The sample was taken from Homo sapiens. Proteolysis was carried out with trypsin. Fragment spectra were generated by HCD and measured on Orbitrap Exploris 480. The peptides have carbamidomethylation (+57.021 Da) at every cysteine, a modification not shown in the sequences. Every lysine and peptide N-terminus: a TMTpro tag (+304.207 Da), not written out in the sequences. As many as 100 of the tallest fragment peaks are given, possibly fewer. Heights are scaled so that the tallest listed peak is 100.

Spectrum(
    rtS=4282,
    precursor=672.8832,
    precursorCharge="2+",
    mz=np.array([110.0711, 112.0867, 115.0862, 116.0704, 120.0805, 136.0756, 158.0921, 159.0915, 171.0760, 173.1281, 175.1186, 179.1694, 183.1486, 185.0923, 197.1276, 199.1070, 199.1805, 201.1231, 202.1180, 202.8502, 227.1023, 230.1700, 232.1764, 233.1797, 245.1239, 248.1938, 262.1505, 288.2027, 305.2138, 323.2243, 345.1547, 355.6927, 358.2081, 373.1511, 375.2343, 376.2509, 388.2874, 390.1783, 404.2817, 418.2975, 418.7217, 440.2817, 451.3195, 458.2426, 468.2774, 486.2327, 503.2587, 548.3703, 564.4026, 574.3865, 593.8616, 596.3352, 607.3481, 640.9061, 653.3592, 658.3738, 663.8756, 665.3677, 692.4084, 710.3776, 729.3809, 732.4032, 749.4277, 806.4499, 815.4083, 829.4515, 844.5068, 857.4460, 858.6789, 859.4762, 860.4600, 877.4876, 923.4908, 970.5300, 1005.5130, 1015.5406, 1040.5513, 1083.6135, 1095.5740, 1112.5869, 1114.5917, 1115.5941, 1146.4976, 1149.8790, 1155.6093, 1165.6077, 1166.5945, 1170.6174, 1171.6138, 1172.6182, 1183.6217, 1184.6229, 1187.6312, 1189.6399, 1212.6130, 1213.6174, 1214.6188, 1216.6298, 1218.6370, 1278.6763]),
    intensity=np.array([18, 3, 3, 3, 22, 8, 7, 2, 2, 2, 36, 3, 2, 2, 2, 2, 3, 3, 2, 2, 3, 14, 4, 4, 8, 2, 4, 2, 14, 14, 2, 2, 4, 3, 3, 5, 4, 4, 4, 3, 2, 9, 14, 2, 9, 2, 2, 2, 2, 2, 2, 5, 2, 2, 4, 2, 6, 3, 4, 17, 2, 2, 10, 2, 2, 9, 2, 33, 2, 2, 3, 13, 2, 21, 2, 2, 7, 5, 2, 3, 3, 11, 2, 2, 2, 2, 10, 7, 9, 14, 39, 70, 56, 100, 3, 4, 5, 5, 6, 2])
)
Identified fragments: imm. R-NH3 (112.0867), imm. F (120.0805), imm. Y (136.0756), y1-NH3 (158.0921), y1 (175.1186), y2-NH3 (245.1239), y2 (262.1505), tag ion (305.2138), y3-NH3 (358.2081), y3 (375.2343), int(QGGF) (390.1783), a1 (440.2817), b1 (468.2774), b2 (596.3352), b3 (653.3592), precursor-H2O++ (663.8756), y6 (692.4084), b4 (710.3776), y7-NH3 (732.4032), y7 (749.4277), a5 (829.4515), b5 (857.4460), y8-H2O (859.4762), y8-NH3 (860.4600), y8 (877.4876), b6 (970.5300), b7 (1083.6135)
Putative peptide: YQGGFLISR
Chance of being right: 99%
Next best: n/a
Modifications: only the fixed ones; Calculated monoisotopic mass: 1343.7522 Da; Precursor error: -0.3 ppm; Cleavages seen: 8 of 8; Species: Homo sapiens; Order not shown by the fragments: none